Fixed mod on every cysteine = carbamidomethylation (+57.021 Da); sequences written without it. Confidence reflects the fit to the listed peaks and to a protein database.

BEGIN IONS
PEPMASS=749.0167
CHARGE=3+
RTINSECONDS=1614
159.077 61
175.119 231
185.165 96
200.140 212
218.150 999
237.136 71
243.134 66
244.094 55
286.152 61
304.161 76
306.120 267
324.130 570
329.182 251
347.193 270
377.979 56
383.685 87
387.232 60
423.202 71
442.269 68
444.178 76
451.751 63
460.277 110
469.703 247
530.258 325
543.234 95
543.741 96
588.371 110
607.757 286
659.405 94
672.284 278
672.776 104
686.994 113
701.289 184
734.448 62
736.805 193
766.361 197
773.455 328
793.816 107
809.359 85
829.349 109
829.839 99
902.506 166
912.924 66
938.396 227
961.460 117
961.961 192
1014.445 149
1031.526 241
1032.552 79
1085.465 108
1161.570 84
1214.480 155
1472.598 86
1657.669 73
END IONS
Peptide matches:
  GEHVDRDEFEEENAKIEAK, probability 0.99
Modifications: none | Precursor error: -0.5 ppm | Explained intensity: 77% | Source protein: DNA-directed RNA polymerase subunit beta' (rpoC, A1B017) | Position in protein: 1272-1290 | Species: Paracoccus denitrificans | Observed mass: 2244.028 Da | Stretches of unproven order: G1-E2, D5-D7, A18-K19
Fragment matches:
159.077,a2
200.140,y2-H2O
218.150,y2
237.136,int HV
243.134,int IE
244.094,int EN
306.120,b3-H2O
324.130,b3
329.182,y3-H2O
347.193,y3
387.232,y7++
423.202,b4
442.269,y4-H2O
451.751,y8++
460.277,y4
469.703,b8++
543.234,b9++
543.741,b9++ isotope
588.371,y5
607.757,b10++
659.405,y6
672.284,b11++
686.994,y17+++
736.805,b12++
773.455,y7
793.816,b13++
809.359,b7
829.349,b14++
902.506,y8
938.396,b8
961.460,y16++
961.961,y16++ isotope
1014.445,b17++
1031.526,y9
1085.465,b9
1472.598,b12
1657.669,b14

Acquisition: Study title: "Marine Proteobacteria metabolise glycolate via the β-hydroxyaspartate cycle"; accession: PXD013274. Sample origin: Paracoccus denitrificans PD1222. Proteins were proteolysed with trypsin. For these measurements the instrument was Q Exactive.